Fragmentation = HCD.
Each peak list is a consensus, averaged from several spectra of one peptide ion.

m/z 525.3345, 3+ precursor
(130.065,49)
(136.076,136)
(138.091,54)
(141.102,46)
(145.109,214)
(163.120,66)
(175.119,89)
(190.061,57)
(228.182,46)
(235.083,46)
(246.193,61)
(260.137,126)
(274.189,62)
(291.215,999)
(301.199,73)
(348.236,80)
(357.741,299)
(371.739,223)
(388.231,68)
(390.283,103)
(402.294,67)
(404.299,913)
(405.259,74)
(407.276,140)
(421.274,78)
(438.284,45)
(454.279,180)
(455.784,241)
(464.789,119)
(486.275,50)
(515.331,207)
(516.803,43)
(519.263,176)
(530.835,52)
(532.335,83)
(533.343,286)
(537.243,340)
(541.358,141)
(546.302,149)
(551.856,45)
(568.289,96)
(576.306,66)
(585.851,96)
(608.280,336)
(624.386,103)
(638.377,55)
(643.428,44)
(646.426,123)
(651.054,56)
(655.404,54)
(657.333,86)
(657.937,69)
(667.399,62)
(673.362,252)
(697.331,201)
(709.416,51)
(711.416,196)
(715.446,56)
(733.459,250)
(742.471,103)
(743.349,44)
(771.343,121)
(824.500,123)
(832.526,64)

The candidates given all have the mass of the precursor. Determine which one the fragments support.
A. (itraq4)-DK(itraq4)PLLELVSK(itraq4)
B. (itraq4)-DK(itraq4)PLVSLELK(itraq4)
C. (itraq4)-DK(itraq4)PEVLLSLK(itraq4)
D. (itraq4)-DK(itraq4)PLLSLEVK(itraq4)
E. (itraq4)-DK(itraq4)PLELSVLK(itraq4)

Candidate B. Matched b and y ion counts: 7 for A, 14 for B, 6 for C, 8 for D and 9 for E.

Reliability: very strong
Matched peaks: 291.215 = y1; 404.299 = y2; 533.343 = y3; 733.459 = y5; 455.784 = b6-H2O(2+); 371.739 = b4(2+); 145.109 = intact tag; 515.331 = y3-H2O; 260.137 = b1; 646.426 = y4; 464.789 = b6(2+); 742.471 = b4; 585.851 = b8(2+); 532.335 = b2; 421.274 = b5(2+); 657.937 = y9(2+); 832.526 = y6; 274.189 = y1-NH3; 715.446 = y5-H2O